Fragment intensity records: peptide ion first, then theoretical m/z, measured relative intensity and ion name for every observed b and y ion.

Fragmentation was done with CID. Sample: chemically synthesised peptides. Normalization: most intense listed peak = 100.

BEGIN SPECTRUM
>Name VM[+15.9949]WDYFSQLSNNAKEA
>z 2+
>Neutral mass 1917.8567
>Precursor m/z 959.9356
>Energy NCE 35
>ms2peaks
productMz = 347.1925; i = 14; id = y3 / productMz = 418.2296; i = 9; id = y4 / productMz = 433.1904; i = 7; id = b3
productMz = 532.2725; i = 12; id = y5 / productMz = 548.2173; i = 16; id = b4 / productMz = 646.3155; i = 27; id = y6
productMz = 686.3306; i = 1; id = y12^2 / productMz = 711.2807; i = 20; id = b5 / productMz = 733.3475; i = 95; id = y7
productMz = 743.8441; i = 2; id = y13^2 / productMz = 836.8837; i = 31; id = y14^2 / productMz = 846.4316; i = 52; id = y8
productMz = 850.8905; i = 6; id = b14^2 / productMz = 858.3491; i = 55; id = b6 / productMz = 910.4014; i = 14; id = y15^2
productMz = 915.4118; i = 100; id = b15^2 / productMz = 945.3811; i = 10; id = b7 / productMz = 974.4902; i = 18; id = y9
productMz = 1061.5222; i = 85; id = y10 / productMz = 1073.4397; i = 34; id = b8 / productMz = 1186.5238; i = 74; id = b9
productMz = 1208.5906; i = 57; id = y11 / productMz = 1273.5558; i = 16; id = b10 / productMz = 1371.6539; i = 38; id = y12
productMz = 1387.5988; i = 11; id = b11 / productMz = 1486.6809; i = 22; id = y13 / productMz = 1501.6416; i = 15; id = b12
productMz = 1572.6787; i = 34; id = b13 / productMz = 1672.7601; i = 46; id = y14 / productMz = 1700.7737; i = 3; id = b14
END SPECTRUM

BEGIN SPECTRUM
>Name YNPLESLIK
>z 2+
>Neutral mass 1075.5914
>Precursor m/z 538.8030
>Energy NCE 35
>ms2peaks
productMz = 278.1135; i = 34; id = b2 / productMz = 400.2498; i = 23; id = y7^2 / productMz = 457.2713; i = 2; id = y8^2
productMz = 460.3130; i = 4; id = y4 / productMz = 589.3555; i = 3; id = y5 / productMz = 702.4396; i = 2; id = y6
productMz = 799.4924; i = 100; id = y7 / productMz = 913.5353; i = 1; id = y8 / productMz = 930.4931; i = 1; id = b8
END SPECTRUM

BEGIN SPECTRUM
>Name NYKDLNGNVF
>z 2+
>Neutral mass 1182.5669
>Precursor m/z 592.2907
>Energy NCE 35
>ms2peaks
productMz = 265.1547; i = 5; id = y2 / productMz = 278.1135; i = 5; id = b2 / productMz = 406.2085; i = 3; id = b3
productMz = 436.2191; i = 3; id = y4 / productMz = 460.2170; i = 18; id = b8^2 / productMz = 509.7513; i = 100; id = b9^2
productMz = 521.2354; i = 1; id = b4 / productMz = 535.2693; i = 2; id = y9^2 / productMz = 550.2620; i = 4; id = y5
productMz = 634.3195; i = 7; id = b5 / productMz = 748.3624; i = 8; id = b6 / productMz = 778.3730; i = 4; id = y7
productMz = 805.3839; i = 2; id = b7 / productMz = 906.4680; i = 11; id = y8 / productMz = 919.4268; i = 19; id = b8
productMz = 1018.4952; i = 13; id = b9
END SPECTRUM

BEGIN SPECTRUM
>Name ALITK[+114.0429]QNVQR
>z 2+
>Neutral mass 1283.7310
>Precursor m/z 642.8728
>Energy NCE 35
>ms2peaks
productMz = 185.1284; i = 3; id = b2 / productMz = 298.2125; i = 8; id = b3 / productMz = 303.1775; i = 19; id = y2
productMz = 399.2602; i = 7; id = b4 / productMz = 402.2459; i = 15; id = y3 / productMz = 443.7463; i = 9; id = y6^2
productMz = 491.7876; i = 3; id = b8^2 / productMz = 494.2701; i = 70; id = y7^2 / productMz = 516.2889; i = 36; id = y4
productMz = 550.8122; i = 100; id = y8^2 / productMz = 555.8170; i = 5; id = b9^2 / productMz = 607.3542; i = 13; id = y9^2
productMz = 769.4567; i = 16; id = b6 / productMz = 883.4996; i = 9; id = b7 / productMz = 886.4854; i = 30; id = y6
productMz = 982.5680; i = 36; id = b8 / productMz = 987.5330; i = 39; id = y7 / productMz = 1100.6171; i = 8; id = y8
productMz = 1110.6266; i = 16; id = b9
END SPECTRUM